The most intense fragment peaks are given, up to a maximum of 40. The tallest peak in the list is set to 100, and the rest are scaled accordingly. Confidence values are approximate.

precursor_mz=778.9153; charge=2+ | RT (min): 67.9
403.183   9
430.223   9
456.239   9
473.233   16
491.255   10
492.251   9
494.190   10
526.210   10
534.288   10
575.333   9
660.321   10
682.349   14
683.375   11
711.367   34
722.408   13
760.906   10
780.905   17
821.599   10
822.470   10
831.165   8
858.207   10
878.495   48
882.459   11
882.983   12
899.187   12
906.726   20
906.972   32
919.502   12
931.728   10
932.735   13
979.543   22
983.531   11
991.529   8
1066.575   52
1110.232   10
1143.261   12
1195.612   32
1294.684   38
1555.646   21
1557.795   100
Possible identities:
1. YVVESTGVFLSVEK (confidence 99%)
PTMs: none | Molecular formula: C72H113N15O23 | Theoretical neutral mass: 1555.8134 Da | Mass error: +1.7 ppm | Matched intensity: 32% | Bond coverage: 7 of 13
Fragment matches:
mz,ion
575.333,y5
722.408,y6
878.495,y8
979.543,y9
1066.575,y10
1195.612,y11
1294.684,y12
473.233,b4-H2O

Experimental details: enzyme=trypsin. Measured on timsTOF Pro.